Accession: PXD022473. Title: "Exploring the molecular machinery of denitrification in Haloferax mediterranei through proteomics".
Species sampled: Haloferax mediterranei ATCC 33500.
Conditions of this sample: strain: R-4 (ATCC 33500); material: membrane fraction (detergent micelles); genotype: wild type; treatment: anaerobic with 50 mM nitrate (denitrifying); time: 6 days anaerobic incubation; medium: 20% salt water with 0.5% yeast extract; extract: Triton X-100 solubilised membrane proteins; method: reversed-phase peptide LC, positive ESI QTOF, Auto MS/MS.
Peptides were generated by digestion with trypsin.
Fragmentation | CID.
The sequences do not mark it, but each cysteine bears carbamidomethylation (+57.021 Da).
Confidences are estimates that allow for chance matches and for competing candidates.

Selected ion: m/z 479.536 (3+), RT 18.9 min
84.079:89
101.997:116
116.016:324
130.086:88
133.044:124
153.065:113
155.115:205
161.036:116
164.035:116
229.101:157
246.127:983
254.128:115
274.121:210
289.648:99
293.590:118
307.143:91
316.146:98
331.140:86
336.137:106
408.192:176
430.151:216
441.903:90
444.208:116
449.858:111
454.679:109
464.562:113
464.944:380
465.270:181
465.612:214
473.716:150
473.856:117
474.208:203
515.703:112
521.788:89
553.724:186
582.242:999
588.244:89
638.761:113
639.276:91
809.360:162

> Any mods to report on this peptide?
None to report.

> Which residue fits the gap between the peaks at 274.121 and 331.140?
A gap of 57.019 fits glycine (G), residue mass 57.021.

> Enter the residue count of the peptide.
The peptide has 12 residues.

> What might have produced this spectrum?
CIGCHACAVTCK (0.99)

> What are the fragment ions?
84.079,Imm-K-NH3
130.086,y1-NH3
133.044,a1
246.127,a2
274.121,b2
289.648,y5++
307.143,y2
331.140,b3
408.192,y3
430.151,b7++
473.716,y8++
473.856,precursor-NH3+++
553.724,y9++
582.242,y10++
809.360,y7

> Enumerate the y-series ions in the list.
y2, y3, y5, y7, y8, y9 and y10.

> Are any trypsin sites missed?
Missed cleavages: none.

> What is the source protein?
4Fe-4S dicluster domain-containing protein (hmoA, I3R6N9), residues 13 to 24.

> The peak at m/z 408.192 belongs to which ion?
m/z 408.192 = y3; the last 3 residues (TCK), charge 1+.